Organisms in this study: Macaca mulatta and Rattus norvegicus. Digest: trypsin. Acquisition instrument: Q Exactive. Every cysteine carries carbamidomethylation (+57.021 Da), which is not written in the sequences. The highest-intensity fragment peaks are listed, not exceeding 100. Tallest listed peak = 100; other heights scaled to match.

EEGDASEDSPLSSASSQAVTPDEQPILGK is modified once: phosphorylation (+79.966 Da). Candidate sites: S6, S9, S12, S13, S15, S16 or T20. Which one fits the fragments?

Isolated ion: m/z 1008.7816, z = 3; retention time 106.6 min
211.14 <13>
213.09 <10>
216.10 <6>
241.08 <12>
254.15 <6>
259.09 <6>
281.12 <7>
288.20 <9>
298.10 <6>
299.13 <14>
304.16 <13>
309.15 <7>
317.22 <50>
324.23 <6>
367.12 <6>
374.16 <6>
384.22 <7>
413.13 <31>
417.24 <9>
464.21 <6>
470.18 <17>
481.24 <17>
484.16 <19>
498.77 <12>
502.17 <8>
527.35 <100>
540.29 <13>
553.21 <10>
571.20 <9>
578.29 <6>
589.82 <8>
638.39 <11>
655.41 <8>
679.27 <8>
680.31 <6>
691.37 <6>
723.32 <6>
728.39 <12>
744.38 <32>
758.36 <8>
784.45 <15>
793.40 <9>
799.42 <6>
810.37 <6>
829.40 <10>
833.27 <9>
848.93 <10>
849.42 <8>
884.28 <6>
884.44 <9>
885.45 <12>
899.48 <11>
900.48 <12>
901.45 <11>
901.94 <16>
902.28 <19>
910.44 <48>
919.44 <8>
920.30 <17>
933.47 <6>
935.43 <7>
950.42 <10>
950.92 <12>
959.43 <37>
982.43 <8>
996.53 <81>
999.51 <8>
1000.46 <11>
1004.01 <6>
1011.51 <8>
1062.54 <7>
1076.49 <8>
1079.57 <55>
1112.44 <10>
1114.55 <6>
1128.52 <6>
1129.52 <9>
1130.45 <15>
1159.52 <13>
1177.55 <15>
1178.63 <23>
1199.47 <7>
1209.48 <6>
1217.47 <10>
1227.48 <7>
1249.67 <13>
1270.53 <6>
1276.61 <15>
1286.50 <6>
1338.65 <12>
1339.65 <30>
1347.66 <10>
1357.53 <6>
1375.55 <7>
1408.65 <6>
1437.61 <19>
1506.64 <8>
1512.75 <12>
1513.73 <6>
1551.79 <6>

y(10) at 1177.55, y(11) at 1276.61 and y(12) at 1347.66: consistent with T20, not with S16. Judged by y(10) at 1177.55, y(11) at 1276.61 and y(12) at 1347.66, the fit is to T20 and not to S15. There is a fit between y(10) at 1177.55, y(11) at 1276.61 and y(12) at 1347.66 and T20, and none between y(10) at 1177.55, y(11) at 1276.61 and y(12) at 1347.66 and S13. The site turns out to be T20: EEGDASEDSPLSSASSQAVT(ph)PDEQPILGK.

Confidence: high, 99%
Fragment ions:
| m/z | ion |
|---|---|
| 211.14 | internal PL |
| 213.09 | internal PD |
| 216.10 | internal SQ |
| 241.08 | b(2)-H2O |
| 259.09 | b(2) |
| 298.10 | b(3)-H2O |
| 317.22 | y(3) |
| 324.23 | internal PIL |
| 374.16 | internal ASSQ |
| 384.22 | y(7)-NH3^2 |
| 413.13 | b(4)-H2O |
| 470.18 | internal PDEQ |
| 484.16 | b(5)-H2O |
| 498.77 | y(9)^2 |
| 502.17 | b(5) |
| 527.35 | y(5) |
| 540.29 | y(10)-H3PO4^2 |
| 571.20 | b(6)-H2O |
| 589.82 | y(11)-H3PO4^2 |
| 638.39 | y(6)-NH3 |
| 655.41 | y(6) |
| 784.45 | y(7) |
| 833.27 | b(8) |
| 899.48 | y(8) |
| 902.28 | b(9)-H2O |
| 920.30 | b(9) |
| 996.53 | y(9) |
| 1004.01 | y(20)-H3PO4^2 |
| 1079.57 | y(10)-H3PO4 |
| 1112.44 | b(11)-H2O |
| 1130.45 | b(11) |
| 1159.52 | y(10)-H2O |
| 1177.55 | y(10) |
| 1178.63 | y(11)-H3PO4 |
| 1199.47 | b(12)-H2O |
| 1217.47 | b(12) |
| 1249.67 | y(12)-H3PO4 |
| 1276.61 | y(11) |
| 1286.50 | b(13)-H2O |
| 1347.66 | y(12) |
| 1357.53 | b(14)-H2O |
| 1375.55 | b(14) |
| 1551.79 | y(15)-H3PO4 |